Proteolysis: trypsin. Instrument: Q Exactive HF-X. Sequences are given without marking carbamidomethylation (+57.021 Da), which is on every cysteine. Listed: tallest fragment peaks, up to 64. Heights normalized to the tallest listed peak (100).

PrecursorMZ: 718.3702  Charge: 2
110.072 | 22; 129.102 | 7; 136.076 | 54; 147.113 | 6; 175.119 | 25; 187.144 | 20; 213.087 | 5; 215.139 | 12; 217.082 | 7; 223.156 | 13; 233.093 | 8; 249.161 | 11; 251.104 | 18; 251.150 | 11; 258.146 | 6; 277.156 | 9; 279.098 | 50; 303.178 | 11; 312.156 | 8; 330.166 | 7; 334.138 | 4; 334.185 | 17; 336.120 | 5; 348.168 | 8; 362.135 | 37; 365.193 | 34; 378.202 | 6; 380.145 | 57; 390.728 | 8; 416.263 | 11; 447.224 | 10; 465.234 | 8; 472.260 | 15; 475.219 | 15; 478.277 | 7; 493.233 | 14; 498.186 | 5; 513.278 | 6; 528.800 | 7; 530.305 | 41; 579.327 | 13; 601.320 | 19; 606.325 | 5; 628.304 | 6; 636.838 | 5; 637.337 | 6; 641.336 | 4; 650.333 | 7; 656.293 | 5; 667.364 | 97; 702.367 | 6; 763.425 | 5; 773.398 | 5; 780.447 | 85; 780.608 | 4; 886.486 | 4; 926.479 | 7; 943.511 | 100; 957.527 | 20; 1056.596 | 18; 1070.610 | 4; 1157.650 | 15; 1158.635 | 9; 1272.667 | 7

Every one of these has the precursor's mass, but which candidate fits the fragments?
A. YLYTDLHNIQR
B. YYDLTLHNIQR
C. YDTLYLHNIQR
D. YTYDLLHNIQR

Choice C (YDTLYLHNIQR).

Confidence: 0.99
Peaks accounted for: 175.12 -> y1, 303.18 -> y2, 416.26 -> y3, 530.31 -> y4, 667.36 -> y5, 334.19 -> y5(2+), 780.45 -> y6, 390.73 -> y6(2+), 943.51 -> y7, 472.26 -> y7(2+), 1056.60 -> y8, 528.80 -> y8(2+), 1157.65 -> y9, 579.33 -> y9(2+), 1272.67 -> y10, 636.84 -> y10(2+), 279.10 -> b2, 380.15 -> b3, 493.23 -> b4, 656.29 -> b5, 513.28 -> y4-NH3, 650.33 -> y5-NH3, 763.43 -> y6-NH3, 926.48 -> y7-NH3, 362.14 -> b3-H2O, 475.22 -> b4-H2O, 251.10 -> a2, 465.23 -> a4, 187.14 -> internal TL-CO, 215.14 -> internal TL, 217.08 -> internal DT, 223.16 -> internal LH-CO, 249.16 -> internal LY-CO, 251.15 -> internal LH, 277.16 -> internal LY, 312.16 -> internal DTL-H2O, 330.17 -> internal DTL, 365.19 -> internal LHN, 378.20 -> internal TLY, 478.28 -> internal LHNI, 110.07 -> imm(H), 136.08 -> imm(Y), 637.34 -> y10(2+) 13C